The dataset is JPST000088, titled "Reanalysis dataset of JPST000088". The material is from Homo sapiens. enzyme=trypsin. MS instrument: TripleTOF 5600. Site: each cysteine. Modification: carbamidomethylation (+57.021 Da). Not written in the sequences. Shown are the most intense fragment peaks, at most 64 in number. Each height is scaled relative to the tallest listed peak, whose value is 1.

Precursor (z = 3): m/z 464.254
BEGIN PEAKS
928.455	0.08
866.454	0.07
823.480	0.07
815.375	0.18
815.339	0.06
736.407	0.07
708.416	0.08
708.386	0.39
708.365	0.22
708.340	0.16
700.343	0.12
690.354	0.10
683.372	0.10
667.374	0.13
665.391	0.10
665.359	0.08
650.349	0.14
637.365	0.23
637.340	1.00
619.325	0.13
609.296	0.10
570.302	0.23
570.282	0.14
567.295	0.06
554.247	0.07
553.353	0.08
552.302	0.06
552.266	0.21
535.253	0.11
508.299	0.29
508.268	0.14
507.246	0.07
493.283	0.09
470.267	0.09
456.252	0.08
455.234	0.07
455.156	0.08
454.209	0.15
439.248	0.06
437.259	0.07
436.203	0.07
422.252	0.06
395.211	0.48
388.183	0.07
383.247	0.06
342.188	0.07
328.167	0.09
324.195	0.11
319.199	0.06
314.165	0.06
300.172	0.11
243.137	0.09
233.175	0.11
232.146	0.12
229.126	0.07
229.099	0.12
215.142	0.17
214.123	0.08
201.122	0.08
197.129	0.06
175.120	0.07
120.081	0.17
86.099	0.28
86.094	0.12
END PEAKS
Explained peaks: y1 +R at 175.120; y2 +G at 232.146; y3 +Y at 395.211; y4 +I at 508.299; y5 +E at 637.340; y6 +A at 708.365; b2 +EL at 243.137; b4 +VN at 456.252; b5 +N at 570.282; b6 +L at 683.372; y5-H2O at 619.325; y6-H2O at 690.354; b3-H2O at 324.195; b6-H2O at 665.359; b7-H2O at 736.407; a2 at 215.142; internal VNN at 328.167; L/I immonium at 86.099
Best hit: ELVNNLAEIYGR (99%)
Modifications: none
Matched intensity: 42%
Bond coverage: 9 of 11
From protein: EH domain-containing protein 3 (EHD3, Q9NZN3)
Position in protein: 330-341
Observed mass: 1389.740 Da
Order not shown by the fragments: E1-L2, V3-N4